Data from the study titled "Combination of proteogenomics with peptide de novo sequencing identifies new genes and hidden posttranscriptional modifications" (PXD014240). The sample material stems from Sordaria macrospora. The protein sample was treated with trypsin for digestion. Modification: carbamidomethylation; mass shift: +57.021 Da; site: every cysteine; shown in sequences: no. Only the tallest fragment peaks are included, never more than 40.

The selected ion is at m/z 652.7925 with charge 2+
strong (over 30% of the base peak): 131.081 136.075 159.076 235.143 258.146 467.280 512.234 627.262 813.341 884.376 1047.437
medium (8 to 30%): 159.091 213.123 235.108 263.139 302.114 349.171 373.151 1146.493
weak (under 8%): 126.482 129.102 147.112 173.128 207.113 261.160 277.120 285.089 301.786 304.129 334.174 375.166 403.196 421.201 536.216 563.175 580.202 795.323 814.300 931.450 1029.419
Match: SAVYAWDYDSK
Certainty: 99%
Modifications: none | Theoretical neutral mass: 1303.5721 Da | Intensity explained: 86% | Bonds covered: 8 of 10 | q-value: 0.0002 | Observed mass: 1303.570 Da | Cleavage: one end was not made by the enzyme
What each peak is: 129.102 [y1-H2O], 131.081 [a2], 136.075 [Y immonium], 147.112 [y1], 159.076 [b2], 159.091 [W immonium], 207.113 [int(YA-CO)], 235.108 [int(YA)], 235.143 [int(VY-CO)], 258.146 [b3], 263.139 [int(VY)], 302.114 [int(WD)], 334.174 [int(AVY)], 349.171 [y3], 373.151 [int(AWD)], 403.196 [b4-H2O], 421.201 [b4], 512.234 [y4], 536.216 [int(YAWD)], 580.202 [int(WDYD)], 627.262 [y5], 795.323 [y6-H2O], 813.341 [y6], 884.376 [y7], 1029.419 [y8-H2O], 1047.437 [y8], 1146.493 [y9]